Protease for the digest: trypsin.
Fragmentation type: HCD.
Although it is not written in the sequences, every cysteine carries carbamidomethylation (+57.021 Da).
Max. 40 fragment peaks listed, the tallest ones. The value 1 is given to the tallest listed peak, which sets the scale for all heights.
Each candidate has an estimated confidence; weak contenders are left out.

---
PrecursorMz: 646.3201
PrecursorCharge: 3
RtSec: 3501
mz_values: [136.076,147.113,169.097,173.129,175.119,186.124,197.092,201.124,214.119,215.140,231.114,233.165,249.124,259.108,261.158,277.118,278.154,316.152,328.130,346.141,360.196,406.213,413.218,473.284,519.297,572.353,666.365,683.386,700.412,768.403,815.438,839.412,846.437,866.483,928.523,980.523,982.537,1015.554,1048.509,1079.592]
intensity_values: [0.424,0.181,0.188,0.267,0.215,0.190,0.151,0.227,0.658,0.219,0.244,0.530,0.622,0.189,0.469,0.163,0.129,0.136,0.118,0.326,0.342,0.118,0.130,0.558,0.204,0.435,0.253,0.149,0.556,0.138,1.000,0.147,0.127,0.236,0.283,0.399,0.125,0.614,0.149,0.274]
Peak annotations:
- 147.11: y1 +K
- 982.54: y9
- 261.16: b2 +LF
- 406.21: b3-H2O
- 233.17: a2
- 136.08: Y immonium
Top hit: LFYTDWEHDGVITVNK
Reliability: 60%
Looks chimeric with: EFSLDQVINAR [z=2] - y1 175.12, b2 277.12, y3 360.20, y4 473.28, y5 572.35, y6 700.41, y7 815.44, y8 928.52, y9 1015.55